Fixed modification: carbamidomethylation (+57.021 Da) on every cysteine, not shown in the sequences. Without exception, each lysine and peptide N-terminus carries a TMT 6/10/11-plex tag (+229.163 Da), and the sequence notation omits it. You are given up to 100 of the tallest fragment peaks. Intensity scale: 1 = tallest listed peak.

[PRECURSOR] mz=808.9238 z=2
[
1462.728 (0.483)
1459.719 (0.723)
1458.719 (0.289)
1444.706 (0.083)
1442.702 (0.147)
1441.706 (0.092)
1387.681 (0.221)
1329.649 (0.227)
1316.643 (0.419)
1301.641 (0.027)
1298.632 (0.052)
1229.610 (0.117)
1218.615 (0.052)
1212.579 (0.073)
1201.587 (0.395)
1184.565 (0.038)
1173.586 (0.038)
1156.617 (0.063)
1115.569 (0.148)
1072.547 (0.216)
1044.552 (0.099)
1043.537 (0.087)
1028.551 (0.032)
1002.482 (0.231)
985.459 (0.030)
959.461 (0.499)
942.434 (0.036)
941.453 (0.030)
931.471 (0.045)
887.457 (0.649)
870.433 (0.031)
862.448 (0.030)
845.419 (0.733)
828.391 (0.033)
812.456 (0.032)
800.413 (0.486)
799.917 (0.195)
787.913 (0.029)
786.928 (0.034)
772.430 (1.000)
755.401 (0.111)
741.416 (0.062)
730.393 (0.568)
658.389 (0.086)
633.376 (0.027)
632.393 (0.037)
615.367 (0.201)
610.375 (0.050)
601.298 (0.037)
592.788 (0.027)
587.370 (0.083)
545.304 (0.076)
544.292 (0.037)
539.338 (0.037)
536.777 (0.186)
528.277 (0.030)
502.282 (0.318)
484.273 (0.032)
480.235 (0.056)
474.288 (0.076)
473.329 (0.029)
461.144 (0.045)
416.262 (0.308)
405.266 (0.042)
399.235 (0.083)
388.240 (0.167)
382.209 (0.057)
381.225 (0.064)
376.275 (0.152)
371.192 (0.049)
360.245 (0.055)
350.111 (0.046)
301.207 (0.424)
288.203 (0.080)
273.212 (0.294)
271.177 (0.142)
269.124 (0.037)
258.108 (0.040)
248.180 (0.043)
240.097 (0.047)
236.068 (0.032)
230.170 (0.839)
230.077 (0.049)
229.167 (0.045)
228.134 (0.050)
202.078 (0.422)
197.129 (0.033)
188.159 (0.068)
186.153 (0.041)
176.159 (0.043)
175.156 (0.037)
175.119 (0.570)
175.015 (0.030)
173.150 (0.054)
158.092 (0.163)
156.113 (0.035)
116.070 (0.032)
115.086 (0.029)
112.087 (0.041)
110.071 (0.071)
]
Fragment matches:
* 772.430 = y6
* 230.170 = cleaved tag
* 845.419 = b6
* 887.457 = y7
* 175.119 = y1
* 730.393 = b5
* 959.461 = b7
* 800.413 = precursor-NH3(2+)
* 301.207 = b1
* 1316.643 = y11
* 1201.587 = b9
* 502.282 = b3
* 416.262 = y3
* 273.212 = a1
* 1002.482 = y8
* 1329.649 = b10
* 1072.547 = b8
* 615.367 = b4
* 799.917 = precursor-H2O(2+)
* 388.240 = b2
* 158.092 = y1-NH3
* 1115.569 = y9
* 271.177 = y2-NH3
* 1229.610 = y10
* 755.401 = y6-NH3
* 1044.552 = a8
* 658.389 = y5
* 399.235 = y3-NH3
* 587.370 = a4
* 288.203 = y2
* 474.288 = a3
* 545.304 = y4
* 1212.579 = y10-NH3
* 360.245 = a2
* 1298.632 = y11-H2O
* 228.134 = internal-NL
* 371.192 = internal-LEQ
* 230.077 = internal-DN
* 240.097 = internal-EQ-H2O
* 931.471 = a7
* 112.087 = imm R-NH3
* 258.108 = internal-EQ
* 1184.565 = b9-NH3
* 942.434 = b7-NH3
* 828.391 = b6-NH3
* 484.273 = b3-H2O
* 870.433 = y7-NH3
* 985.459 = y8-NH3
* 528.277 = y4-NH3
* 941.453 = b7-H2O
Best hit: ASNLDDNLEQIR
Estimated probability: 0.99
Runners-up: none
Mass error: -2.4 ppm; Explained intensity: 70%; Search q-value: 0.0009; Observed mass: 1615.833 Da; Cleavage: one end was not made by the enzyme

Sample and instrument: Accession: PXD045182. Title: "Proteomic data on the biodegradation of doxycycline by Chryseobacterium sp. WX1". This sample is of Chryseobacterium sp. P567 origin. The sample: strain: WX1; material: cells; time: 24 h; medium: doxycycline degradation medium. The protease here was trypsin. Spectra were acquired by HCD fragmentation; the instrument was Orbitrap Exploris 480.